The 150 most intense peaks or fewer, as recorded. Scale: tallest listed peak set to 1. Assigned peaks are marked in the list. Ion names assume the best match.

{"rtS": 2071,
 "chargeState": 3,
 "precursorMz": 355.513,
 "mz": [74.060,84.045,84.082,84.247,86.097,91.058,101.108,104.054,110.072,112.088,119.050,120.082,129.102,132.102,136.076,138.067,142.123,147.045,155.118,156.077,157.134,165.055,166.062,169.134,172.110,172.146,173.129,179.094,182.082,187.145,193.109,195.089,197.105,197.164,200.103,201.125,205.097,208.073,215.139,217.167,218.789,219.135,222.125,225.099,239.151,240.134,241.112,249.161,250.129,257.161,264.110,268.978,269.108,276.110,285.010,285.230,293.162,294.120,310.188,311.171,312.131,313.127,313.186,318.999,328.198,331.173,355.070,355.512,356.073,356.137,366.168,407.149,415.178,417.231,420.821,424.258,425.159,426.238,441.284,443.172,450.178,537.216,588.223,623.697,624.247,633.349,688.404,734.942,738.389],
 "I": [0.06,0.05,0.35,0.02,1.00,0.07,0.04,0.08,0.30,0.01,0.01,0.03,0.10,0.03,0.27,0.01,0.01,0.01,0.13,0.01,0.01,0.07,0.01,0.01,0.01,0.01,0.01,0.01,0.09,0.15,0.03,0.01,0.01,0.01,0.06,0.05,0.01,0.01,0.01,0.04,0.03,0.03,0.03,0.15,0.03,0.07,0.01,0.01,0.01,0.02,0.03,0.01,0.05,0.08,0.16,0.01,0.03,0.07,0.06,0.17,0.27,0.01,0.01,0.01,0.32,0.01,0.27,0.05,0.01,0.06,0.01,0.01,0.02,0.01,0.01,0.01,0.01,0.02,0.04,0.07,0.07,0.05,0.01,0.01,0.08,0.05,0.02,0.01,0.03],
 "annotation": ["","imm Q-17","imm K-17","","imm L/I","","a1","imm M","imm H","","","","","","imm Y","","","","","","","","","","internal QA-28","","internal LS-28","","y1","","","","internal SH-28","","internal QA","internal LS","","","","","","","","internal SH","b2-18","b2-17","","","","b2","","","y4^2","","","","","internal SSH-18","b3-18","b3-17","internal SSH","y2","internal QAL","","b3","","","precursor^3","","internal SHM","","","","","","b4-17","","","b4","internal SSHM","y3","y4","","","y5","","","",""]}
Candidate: KQALSSHMY - 99%
Molecular formula: C46H73N13O14S
Share of listed intensity explained: 69%
Bond coverage: 7 of 8
Source protein: Mitotic checkpoint serine/threonine-protein kinase BUB1 (BUB1, O43683)
Protein positions: 663-671
Protein's organism: Homo sapiens
Stretches of unproven order: K1-Q2

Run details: In terms of species, the sample is from Homo sapiens. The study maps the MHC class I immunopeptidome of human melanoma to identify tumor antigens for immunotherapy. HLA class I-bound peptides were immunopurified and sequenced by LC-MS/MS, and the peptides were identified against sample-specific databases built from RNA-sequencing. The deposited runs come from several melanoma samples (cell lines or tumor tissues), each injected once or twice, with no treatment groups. The peptides were analyzed without enzymatic digestion. Tandem mass spectra were obtained on orbitrap.